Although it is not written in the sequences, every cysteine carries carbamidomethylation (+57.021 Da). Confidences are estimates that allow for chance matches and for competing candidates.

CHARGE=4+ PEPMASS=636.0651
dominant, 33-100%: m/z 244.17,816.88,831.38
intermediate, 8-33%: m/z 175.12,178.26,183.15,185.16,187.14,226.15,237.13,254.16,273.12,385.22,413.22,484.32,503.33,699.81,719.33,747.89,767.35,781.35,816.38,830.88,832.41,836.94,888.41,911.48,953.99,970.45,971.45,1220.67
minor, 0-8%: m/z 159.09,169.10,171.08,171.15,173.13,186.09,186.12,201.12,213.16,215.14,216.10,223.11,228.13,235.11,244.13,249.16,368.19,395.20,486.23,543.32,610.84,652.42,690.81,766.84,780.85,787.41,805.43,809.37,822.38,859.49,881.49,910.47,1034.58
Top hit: SGQFNTSFVESHPELTNYSIKR
Probability correct: 90%
Elemental formula: C112H169N31O37
Monoisotopic mass: 2540.2296 Da
Explained intensity: 24%
Precursor neutral mass: 2540.231 Da
Stretches of unproven order: S1-Q3, F4-T6, E10-H12, P13-L15, T16-Y18, S19-K21
Interpreted peaks: 175.12 y1, 273.12 b3, 503.33 y4, 610.84 y10^2, 787.41 y13^2, 822.38 b15-NH3^2, 830.88 b15^2, 831.38 b15^2 isotope, 836.94 y14^2, 881.49 y7, 910.47 y15^2, 953.99 y16^2, 1220.67 y10

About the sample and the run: The proteins underwent trypsin digestion. Peptides were fragmented with HCD and the spectra were recorded on Orbitrap Fusion Lumos.